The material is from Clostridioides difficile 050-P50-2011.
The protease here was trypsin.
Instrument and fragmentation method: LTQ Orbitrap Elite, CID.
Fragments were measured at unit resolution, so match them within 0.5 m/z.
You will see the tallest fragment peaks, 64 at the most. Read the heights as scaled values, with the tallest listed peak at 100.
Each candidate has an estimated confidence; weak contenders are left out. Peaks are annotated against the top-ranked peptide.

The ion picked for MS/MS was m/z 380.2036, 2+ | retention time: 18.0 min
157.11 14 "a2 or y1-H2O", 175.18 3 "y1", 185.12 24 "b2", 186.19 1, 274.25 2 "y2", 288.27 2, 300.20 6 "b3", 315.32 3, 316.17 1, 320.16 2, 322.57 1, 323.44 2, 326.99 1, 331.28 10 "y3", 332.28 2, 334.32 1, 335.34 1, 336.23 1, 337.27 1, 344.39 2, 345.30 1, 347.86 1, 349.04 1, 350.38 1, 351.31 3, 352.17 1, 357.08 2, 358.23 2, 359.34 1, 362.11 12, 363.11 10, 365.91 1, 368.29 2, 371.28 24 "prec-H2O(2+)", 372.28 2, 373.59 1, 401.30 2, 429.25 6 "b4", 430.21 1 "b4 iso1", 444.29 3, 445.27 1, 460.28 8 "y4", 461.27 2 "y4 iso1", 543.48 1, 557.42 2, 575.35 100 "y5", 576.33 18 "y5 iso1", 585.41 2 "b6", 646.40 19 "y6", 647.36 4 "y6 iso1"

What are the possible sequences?
LADEGVR [99%]

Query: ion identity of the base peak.
mz=575.35; ion=y5; description=the last 5 residues (DEGVR), charge 1+

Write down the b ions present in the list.
b2, b3, b4 and b6.

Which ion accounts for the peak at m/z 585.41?
Assignment for m/z 585.41: b6, i.e. the first 6 residues (LADEGV), charge 1+.